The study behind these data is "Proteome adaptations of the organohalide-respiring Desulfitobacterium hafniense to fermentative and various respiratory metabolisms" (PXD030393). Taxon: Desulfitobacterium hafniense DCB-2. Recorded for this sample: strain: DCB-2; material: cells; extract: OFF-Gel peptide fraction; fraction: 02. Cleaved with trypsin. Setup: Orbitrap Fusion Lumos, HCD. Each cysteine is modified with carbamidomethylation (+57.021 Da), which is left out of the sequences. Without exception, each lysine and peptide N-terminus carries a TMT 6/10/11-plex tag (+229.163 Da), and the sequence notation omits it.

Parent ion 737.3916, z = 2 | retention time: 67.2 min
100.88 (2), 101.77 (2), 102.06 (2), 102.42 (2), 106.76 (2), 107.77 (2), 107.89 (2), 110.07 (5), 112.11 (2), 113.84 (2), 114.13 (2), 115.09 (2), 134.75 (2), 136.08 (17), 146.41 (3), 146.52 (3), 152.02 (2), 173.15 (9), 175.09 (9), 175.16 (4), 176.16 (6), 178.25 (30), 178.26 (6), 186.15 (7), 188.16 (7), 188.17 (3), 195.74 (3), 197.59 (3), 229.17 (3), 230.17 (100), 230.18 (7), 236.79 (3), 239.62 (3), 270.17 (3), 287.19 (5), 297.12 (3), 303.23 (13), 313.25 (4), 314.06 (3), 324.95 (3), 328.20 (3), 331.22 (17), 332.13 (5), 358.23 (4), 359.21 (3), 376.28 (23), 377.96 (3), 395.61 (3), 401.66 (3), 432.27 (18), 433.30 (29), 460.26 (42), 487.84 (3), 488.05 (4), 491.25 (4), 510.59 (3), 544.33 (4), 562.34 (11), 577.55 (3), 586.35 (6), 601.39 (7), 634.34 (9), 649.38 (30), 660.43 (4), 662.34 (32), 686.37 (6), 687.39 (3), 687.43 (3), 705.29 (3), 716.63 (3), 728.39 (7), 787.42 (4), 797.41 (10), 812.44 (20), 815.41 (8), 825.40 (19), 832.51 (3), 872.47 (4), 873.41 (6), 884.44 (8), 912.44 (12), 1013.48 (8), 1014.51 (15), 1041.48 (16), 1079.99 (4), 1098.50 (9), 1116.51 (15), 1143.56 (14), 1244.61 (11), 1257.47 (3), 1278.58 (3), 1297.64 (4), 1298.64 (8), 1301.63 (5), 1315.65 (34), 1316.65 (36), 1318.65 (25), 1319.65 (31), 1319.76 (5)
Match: TEW[Oxidation]YSEGK (confidence 0.90)
PTMs: oxidation on W3 | Chemical formula: C61[13C]8H102N12[15N]2O21 | Bonds covered: 7 of 7 | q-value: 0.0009 | From protein: Small ribosomal subunit protein uS3 (rpsC, B8G1X2) | Precursor neutral mass: 1472.769 Da | Order taken from the database: none
Ion assignments: 102.06 Imm-E; 136.08 Imm-Y; 230.17 whole tag; 303.23 a1; 331.22 b1; 376.28 y1; 432.27 a2; 433.30 y2; 460.26 b2; 544.33 y3-H2O; 562.34 y3; 634.34 a3; 649.38 y4; 662.34 b3; 728.39 precursor-H2O 2+; 797.41 a4; 812.44 y5; 825.40 b4; 884.44 a5; 912.44 b5; 1013.48 a6; 1014.51 y6; 1041.48 b6; 1098.50 b7; 1143.56 y7